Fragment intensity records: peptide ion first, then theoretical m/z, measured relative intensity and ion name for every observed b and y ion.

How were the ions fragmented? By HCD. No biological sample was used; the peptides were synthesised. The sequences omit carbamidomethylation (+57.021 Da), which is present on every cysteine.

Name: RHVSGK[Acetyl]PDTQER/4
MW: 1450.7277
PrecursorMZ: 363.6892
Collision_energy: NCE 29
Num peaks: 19
147.587 20 b2++
175.119 59 y1
197.121 11 b3++
236.470 7 b6+++
240.638 24 b4++
269.148 8 b5++
294.167 100 b2
304.162 68 y2
340.846 6 b9+++
354.201 66 b6++
373.177 2 y6++
393.236 27 b3
402.727 2 b7++
432.220 59 y3
480.268 10 b4
533.268 54 y4
537.289 31 b5
707.395 53 b6
745.348 5 y6

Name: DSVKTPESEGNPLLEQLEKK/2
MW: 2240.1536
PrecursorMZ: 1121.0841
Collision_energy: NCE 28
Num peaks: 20
275.208 17 y2
302.135 7 b3
404.250 7 y3
430.230 34 b4
517.334 10 y4
531.277 100 b5
645.393 14 y5
757.373 7 b7
774.436 17 y6
855.949 17 y15++
887.520 10 y7
906.473 24 y16++
970.520 34 y17++
973.447 7 b9
1020.055 7 y18++
1048.031 3 b19++
1063.571 31 y19++
1097.656 24 y9
1144.512 14 b11
1268.721 10 y11

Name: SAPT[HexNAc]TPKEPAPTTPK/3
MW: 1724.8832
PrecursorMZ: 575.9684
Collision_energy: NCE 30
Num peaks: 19
147.113 5 y1
159.076 8 b2
244.166 100 y2
256.129 8 b3
272.160 4 y5++
345.213 13 y3
356.205 3 y7++
446.261 3 y4
484.774 2 y9++
533.301 17 y10++
543.314 25 y5
583.824 21 y11++
711.404 36 y7
784.414 2 y13++
840.446 9 y8
968.541 5 y9
1065.594 90 y10
1166.642 9 y11
1280.637 10 b11

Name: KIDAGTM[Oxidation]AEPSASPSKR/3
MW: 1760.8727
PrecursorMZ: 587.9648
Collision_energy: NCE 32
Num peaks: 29
175.119 4 y1
242.186 2 b2
244.153 3 y4++
287.669 3 y5++
323.188 1 y6++
357.213 3 b3
366.704 2 y7++
367.181 12 b7++
390.246 1 y3
402.700 5 b8++
415.230 56 y8++
428.250 2 b4
467.221 2 b9++
485.272 1 b5
487.299 15 y4
574.331 13 y5
586.320 7 b6
645.368 14 y6
667.822 1 y13++
703.341 2 y14++
732.400 17 y7
733.355 17 b7
760.854 6 y15++
804.392 21 b8
817.396 3 y16++
829.453 100 y8
933.435 15 b9
958.495 3 y9
1029.532 2 y10

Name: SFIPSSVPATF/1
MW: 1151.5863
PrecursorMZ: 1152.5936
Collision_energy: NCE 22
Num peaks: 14
267.134 2 y2
348.192 3 b3
435.224 69 y4
445.245 1 b4
532.277 2 b5
534.292 9 y5
619.309 5 b6
621.324 3 y6
718.377 100 b7
805.409 72 y8
815.430 2 b8
886.467 5 b9
918.493 7 y9
987.515 12 b10

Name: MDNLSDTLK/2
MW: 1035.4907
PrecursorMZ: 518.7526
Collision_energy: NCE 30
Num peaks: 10
147.113 19 y1
247.075 44 b2
260.197 8 y2
361.118 26 b3
361.245 16 y3
476.271 10 y4
563.304 65 y5
676.388 31 y6
790.430 74 y7
905.457 100 y8

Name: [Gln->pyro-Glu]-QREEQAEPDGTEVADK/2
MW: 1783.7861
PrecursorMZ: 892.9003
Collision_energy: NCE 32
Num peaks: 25
147.113 25 y1
262.140 36 y2
268.140 4 b2
333.177 40 y3
397.183 3 b3
432.245 20 y4
526.226 8 b4
561.288 7 y5
654.284 10 b5
662.336 3 y6
719.357 25 y7
725.321 13 b6
834.384 2 y8
854.364 100 b7
931.437 38 y9
951.417 2 b8
1060.479 4 y10
1066.444 46 b9
1123.465 5 b10
1131.516 5 y11
1224.513 10 b11
1353.555 46 b12
1452.624 16 b13
1523.661 15 b14
1638.688 16 b15

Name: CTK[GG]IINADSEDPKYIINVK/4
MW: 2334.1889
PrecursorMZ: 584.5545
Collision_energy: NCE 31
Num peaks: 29
147.113 23 y1
246.181 7 y2
262.086 8 b2
309.157 4 b4++
360.224 8 y3
365.699 3 b5++
422.721 4 b6++
439.279 7 y7++
458.239 2 b7++
473.308 12 y4
487.805 100 y8++
504.223 11 b3
545.319 7 y9++
586.392 8 y5
609.840 4 y10++
617.308 34 b4
653.356 34 y11++
659.331 6 b16+++
692.044 5 y17+++
710.870 57 y12++
730.392 19 b5
746.388 56 y13++
749.456 39 y6
803.410 63 y14++
844.435 4 b6
859.952 9 y15++
877.551 5 y7
974.603 22 y8
1089.630 4 y9

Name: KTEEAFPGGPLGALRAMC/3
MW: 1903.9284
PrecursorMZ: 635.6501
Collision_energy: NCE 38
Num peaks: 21
179.048 37 y1
230.150 1 b2
310.089 5 y2
381.126 1 y3
430.711 4 b8++
459.222 2 b9++
488.235 2 b4
494.757 4 y9++
537.227 9 y4
559.272 10 b5
650.311 17 y5
706.341 30 b6
721.348 18 y6
778.370 100 y7
860.415 2 b8
891.454 26 y8
917.436 34 b9
988.507 9 y9
1045.528 2 y10
1102.550 9 y11
1199.602 1 y12

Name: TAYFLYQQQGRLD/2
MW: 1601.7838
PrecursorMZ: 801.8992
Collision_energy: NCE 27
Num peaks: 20
134.045 5 y1
173.092 23 b2
247.129 5 y2
336.155 58 b3
403.230 7 y3
460.251 34 y4
483.224 24 b4
588.310 20 y5
596.308 19 b5
634.325 8 y10++
678.838 7 b11++
715.857 8 y11++
716.369 39 y6
759.371 8 b6
844.427 52 y7
1007.490 100 y8
1015.488 3 b8
1120.575 53 y9
1267.643 41 y10
1430.706 11 y11

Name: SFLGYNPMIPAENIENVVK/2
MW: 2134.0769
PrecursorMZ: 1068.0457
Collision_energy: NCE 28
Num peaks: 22
235.108 6 b2
246.181 2 y2
348.192 5 b3
405.213 7 b4
459.293 3 y4
568.277 6 b5
588.335 3 y5
682.320 11 b6
727.390 4 y13++
779.372 2 b7
784.411 2 y14++
815.462 3 y7
910.413 5 b8
944.505 2 y8
950.995 2 y17++
1015.542 2 y9
1023.497 13 b9
1112.595 100 y10
1225.679 9 y11
1356.719 3 y12
1453.772 36 y13
1567.815 7 y14

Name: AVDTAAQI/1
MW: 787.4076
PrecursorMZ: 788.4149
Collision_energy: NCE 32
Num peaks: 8
171.113 20 b2
260.160 51 y2
286.140 100 b3
331.198 16 y3
387.187 81 b4
458.225 80 b5
529.262 67 b6
657.320 10 b7